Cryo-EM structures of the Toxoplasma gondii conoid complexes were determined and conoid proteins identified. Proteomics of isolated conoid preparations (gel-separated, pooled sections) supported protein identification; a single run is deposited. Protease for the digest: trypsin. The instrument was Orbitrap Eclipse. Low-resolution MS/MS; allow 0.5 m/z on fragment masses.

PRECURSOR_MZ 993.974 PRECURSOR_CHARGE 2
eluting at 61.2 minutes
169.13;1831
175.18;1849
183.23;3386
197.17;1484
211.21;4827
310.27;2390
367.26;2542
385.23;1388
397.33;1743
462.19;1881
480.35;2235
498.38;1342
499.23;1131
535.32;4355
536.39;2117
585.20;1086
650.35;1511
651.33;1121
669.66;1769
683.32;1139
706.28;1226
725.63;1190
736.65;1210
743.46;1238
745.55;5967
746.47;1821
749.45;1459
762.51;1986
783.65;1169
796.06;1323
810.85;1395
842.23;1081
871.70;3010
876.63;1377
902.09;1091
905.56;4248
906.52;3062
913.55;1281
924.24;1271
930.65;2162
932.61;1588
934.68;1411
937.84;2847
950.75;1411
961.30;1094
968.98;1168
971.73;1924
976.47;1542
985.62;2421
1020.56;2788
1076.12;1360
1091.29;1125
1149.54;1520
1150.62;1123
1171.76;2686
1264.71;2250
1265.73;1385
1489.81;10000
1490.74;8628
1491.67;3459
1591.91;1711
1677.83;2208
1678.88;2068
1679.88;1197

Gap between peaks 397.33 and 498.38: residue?
The gap is 101.05, which matches threonine (T), residue mass 101.05.

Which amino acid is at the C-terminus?
Arginine, i.e. R.

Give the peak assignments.
y1 +R = 175.18, y4 +C[Carbamidomethyl]SL = 535.32, y5 +D = 650.35, y6 +V = 749.45, y8 +GV = 905.56, y9 +D = 1020.56, y10 +E = 1149.54, y11 +D = 1264.71, y13 +PQ = 1489.81, y13++ = 745.55, y14++ +T = 796.06, y15 +S = 1677.83, b2 +LP = 211.21, b3 +V = 310.27, b4 +S = 397.33, b5 +T = 498.38, b5-H2O = 480.35, a2 = 183.23, y8 M+1 = 906.52, y10 M+1 = 1150.62, y11 M+1 = 1265.73, y13 M+1 = 1490.74, y15 M+1 = 1678.88

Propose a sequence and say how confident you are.
LPVSTPQDEDGVVDC[Carbamidomethyl]SLR
Confidence: confident, 99%

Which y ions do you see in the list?
y1, y4, y5, y6, y8, y9, y10, y11, y13, y14 and y15.